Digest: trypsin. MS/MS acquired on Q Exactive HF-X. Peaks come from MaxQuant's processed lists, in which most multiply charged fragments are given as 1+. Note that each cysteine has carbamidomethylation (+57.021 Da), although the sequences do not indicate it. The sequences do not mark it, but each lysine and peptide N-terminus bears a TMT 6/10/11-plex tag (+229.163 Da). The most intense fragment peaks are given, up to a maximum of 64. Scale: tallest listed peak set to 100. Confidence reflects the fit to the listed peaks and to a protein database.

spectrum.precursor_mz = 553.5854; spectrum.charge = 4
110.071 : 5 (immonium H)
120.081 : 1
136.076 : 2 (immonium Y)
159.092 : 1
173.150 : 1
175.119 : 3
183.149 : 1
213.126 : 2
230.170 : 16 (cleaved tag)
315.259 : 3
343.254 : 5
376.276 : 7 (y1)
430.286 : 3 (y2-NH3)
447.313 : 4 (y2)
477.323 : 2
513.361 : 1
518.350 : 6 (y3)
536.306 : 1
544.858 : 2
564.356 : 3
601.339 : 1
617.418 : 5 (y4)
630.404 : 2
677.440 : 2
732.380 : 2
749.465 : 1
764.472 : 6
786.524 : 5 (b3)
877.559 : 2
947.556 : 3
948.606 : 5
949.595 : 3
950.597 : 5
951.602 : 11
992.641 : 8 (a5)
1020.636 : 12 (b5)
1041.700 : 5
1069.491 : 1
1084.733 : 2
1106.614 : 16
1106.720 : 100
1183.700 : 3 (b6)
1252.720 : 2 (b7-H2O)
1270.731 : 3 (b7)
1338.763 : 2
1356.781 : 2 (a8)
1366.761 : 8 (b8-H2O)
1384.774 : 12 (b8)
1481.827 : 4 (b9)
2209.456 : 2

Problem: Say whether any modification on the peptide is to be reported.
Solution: No reportable modification.

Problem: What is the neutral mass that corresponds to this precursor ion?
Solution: Evaluating 4 × (m/z − 1.00728) gives 2210.312 Da.

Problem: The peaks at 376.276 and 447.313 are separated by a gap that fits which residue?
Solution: The residue mass of alanine (A) is 71.037, which matches the gap of 71.037.

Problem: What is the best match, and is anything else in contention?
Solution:
- KAQPHYSNPLVAAK: 99%

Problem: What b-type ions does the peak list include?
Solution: b3, b5, b6, b7, b8 and b9.